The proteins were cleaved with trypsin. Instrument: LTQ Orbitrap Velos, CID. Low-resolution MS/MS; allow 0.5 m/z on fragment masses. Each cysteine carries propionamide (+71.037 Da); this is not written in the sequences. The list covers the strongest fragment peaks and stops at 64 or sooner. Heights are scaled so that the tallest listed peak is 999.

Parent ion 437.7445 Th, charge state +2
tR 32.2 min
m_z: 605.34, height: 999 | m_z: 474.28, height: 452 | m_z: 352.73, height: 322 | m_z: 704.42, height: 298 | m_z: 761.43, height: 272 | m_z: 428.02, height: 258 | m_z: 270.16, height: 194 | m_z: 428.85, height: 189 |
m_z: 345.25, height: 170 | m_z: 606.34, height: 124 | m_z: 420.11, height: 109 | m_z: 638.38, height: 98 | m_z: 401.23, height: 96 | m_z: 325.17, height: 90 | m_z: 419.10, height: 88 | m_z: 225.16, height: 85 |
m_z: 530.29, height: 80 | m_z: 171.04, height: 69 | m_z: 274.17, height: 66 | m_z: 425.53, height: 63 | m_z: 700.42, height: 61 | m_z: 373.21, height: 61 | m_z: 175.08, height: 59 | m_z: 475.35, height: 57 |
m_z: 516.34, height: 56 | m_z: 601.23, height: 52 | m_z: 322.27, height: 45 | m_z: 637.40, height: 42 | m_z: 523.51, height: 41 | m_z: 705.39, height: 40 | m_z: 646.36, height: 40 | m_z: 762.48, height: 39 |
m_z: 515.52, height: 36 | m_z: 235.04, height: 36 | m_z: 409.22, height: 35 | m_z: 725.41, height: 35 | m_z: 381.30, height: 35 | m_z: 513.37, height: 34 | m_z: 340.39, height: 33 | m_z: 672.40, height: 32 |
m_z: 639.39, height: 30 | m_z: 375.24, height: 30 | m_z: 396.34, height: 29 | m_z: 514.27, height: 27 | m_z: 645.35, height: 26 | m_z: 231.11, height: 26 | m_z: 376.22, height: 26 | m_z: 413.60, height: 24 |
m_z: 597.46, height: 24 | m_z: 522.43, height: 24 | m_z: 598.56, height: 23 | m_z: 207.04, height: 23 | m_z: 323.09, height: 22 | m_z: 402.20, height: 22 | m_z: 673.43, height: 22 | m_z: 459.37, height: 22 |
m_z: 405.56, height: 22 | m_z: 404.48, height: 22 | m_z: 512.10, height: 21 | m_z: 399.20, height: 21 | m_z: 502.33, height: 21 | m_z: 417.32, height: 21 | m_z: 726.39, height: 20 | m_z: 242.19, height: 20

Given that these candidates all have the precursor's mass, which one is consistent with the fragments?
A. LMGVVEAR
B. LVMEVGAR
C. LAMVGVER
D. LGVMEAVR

D. Counting the matched b and y ions gives 7 for A, 5 for B, 6 for C and 15 for D.

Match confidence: 99%
Ion assignments:
605.34,y(5)
474.28,y(4)
352.73,y(6) 2+
704.42,y(6)
761.43,y(7)
270.16,b(3)
345.25,y(3)
606.34,y(5) 13C
401.23,b(4)
530.29,b(5)
171.04,b(2)
274.17,y(2)
700.42,b(7)
175.08,y(1)
475.35,y(4) 13C
601.23,b(6)
705.39,y(6) 13C
762.48,y(7) 13C
672.40,a(7)
402.20,b(4) 13C
502.33,a(5)
242.19,a(3)